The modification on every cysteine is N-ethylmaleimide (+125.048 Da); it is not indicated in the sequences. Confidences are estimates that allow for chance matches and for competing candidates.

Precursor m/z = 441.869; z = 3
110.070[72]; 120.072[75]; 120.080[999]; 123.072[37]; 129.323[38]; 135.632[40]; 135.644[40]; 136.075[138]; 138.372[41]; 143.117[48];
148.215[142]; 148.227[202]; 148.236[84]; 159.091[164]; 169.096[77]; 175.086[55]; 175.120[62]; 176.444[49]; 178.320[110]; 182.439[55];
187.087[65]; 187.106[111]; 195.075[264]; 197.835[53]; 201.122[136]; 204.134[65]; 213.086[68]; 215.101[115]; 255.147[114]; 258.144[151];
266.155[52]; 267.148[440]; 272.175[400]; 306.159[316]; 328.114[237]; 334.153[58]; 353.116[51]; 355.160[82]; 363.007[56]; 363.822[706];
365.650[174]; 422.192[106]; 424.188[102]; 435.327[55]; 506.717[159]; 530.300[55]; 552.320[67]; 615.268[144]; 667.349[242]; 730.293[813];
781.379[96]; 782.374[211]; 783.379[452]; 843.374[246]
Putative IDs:
1. FFWIDGHDMR (99%)
Mods: none | Calculated monoisotopic mass: 1322.5866 Da | Intensity explained: 42% | Backbone bonds with an ion: 5 of 9 | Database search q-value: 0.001 | Neutral mass: 1322.585 Da | Termini: one end was not made by the enzyme
Ions assigned: immonium H at 110.070; immonium F at 120.080; immonium W at 159.091; y1 at 175.120; a2 at 267.148; y2 at 306.159; internal FW at 334.153; y6++ at 365.650; y7++ at 422.192; y8-NH3++ at 506.717; y5 at 615.268; y6 at 730.293; y7 at 843.374

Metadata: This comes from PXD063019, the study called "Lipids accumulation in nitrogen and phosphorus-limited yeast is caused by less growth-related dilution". Organisms in this study: Yarrowia lipolytica and Rhodotorula toruloides. Proteins were subjected to digestion with trypsin. Fragmentation used: HCD.